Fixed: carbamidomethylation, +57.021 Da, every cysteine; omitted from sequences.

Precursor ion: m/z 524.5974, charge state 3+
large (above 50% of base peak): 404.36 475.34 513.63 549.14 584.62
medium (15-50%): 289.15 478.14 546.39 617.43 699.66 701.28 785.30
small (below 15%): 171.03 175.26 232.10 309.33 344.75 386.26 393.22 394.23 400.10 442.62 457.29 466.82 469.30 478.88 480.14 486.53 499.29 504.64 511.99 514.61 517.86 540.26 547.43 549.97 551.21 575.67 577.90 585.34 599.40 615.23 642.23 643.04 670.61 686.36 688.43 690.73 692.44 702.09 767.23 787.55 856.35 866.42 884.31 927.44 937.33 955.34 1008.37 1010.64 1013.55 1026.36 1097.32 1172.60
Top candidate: LGGVSDAAAAAAAAADGGR [firm, 99%]
Modifications: none
Formula: C63H106N22O25
Theoretical neutral mass: 1570.7699 Da
Protein's organism: Trichonephila clavipes
Measured neutral mass: 1570.770 Da
Fragment assignments: y1 = 175.26, y2 = 232.10, y3 = 289.15, y8(2+) = 344.75, y4 = 404.36, b11(2+) or y11-H2O(2+) = 442.62, y5-H2O = 457.29, y5 = 475.34, b12(2+) = 478.14, b13(2+) or y13-H2O(2+) = 513.63, y6 = 546.39, y6 13C = 547.43, b14(2+) = 549.14, b15(2+) = 584.62, y7 = 617.43, b16(2+) = 642.23, b17(2+) or y8-H2O = 670.61, y8 = 688.43, y17-H2O(2+) = 692.44, b18(2+) = 699.66, y17(2+) = 701.28, b11 or y11-NH3 = 884.31, b12 = 955.34, b13 = 1026.36

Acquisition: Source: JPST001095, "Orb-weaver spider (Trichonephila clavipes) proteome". Origin (species): Trichonephila clavipes. Sample details: material: dragline silk. Proteolysis was carried out with trypsin. Instrument = LTQ Orbitrap. Fragment tolerance: 0.5 m/z.